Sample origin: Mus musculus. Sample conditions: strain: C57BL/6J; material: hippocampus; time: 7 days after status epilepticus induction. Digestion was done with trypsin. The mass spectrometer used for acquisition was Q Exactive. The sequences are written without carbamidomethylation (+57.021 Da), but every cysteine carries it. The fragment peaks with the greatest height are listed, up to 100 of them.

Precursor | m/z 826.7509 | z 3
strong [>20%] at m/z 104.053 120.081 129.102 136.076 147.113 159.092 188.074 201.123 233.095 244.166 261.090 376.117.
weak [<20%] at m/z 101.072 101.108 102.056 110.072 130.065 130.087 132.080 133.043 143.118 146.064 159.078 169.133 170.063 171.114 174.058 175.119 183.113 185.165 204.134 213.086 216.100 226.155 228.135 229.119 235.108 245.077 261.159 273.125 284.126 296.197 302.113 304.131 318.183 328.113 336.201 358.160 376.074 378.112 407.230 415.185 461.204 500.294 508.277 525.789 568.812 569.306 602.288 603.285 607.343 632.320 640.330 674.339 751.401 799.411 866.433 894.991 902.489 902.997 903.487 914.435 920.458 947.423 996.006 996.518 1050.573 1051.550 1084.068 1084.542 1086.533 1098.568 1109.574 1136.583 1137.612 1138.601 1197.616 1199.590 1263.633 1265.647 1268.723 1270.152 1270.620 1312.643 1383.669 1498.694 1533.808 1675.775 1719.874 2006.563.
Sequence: MEDIADFPVRPSDVWIVTYPK (90%)
PTMs: none | Explained intensity: 62% | Source protein: Sulfotransferase 4A1 (Sult4a1, P63046) | Position in protein: 35-55
Identified fragments: immonium K = 101.108, immonium E = 102.056, immonium M = 104.053, immonium F = 120.081, y1-H2O = 129.102, y1-NH3 = 130.087, immonium Y = 136.076, y1 = 147.113, immonium W = 159.092, internal-VT-H2O = 183.113, internal-VT = 201.123, y2-H2O = 226.155, internal-DI = 229.119, a2 = 233.095, y2 = 244.166, internal-ED = 245.077, b2 = 261.090, internal-EDI = 358.160, b3 = 376.117, y3 = 407.230, internal-DIAD = 415.185, y4 = 508.277, y5 = 607.343, y15(2+) = 902.489, y19(2+) = 1109.574